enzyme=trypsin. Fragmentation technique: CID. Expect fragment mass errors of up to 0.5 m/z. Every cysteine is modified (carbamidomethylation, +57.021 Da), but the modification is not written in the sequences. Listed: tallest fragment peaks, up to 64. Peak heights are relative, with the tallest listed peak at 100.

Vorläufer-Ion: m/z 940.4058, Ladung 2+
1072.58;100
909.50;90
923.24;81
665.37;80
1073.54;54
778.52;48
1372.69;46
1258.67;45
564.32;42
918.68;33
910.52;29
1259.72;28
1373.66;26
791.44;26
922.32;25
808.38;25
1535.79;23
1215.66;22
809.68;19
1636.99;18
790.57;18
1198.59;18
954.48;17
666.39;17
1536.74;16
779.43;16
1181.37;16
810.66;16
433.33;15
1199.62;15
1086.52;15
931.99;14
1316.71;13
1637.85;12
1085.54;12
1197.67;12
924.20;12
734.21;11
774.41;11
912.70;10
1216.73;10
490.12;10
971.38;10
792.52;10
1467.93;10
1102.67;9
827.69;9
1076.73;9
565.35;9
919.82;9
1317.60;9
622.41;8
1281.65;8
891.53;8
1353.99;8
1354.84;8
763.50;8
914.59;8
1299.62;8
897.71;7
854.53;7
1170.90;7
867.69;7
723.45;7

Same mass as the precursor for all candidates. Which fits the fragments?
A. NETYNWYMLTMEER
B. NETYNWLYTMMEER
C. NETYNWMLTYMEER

A fits best.

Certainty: confident
Assigned peaks:
y3	433.33
y4	564.32
y4 isotope	565.35
b5	622.41
y5	665.37
y5 isotope	666.39
y6	778.52
y6 isotope	779.43
b6-NH3	791.44
b6-NH3 isotope	792.52
b6	808.38
y7-H2O	891.53
y7	909.50
y7 isotope	910.52
b7-NH3	954.48
b7	971.38
y8	1072.58
y8 isotope	1073.54
b8-NH3	1085.54
b8	1102.67
b9-H2O	1197.67
b9-NH3	1198.59
b9-NH3 isotope	1199.62
b9	1215.66
b9 isotope	1216.73
y9	1258.67
y9 isotope	1259.72
b10-NH3	1299.62
b10	1316.71
b10 isotope	1317.60
y10	1372.69
y10 isotope	1373.66
y11	1535.79
y11 isotope	1536.74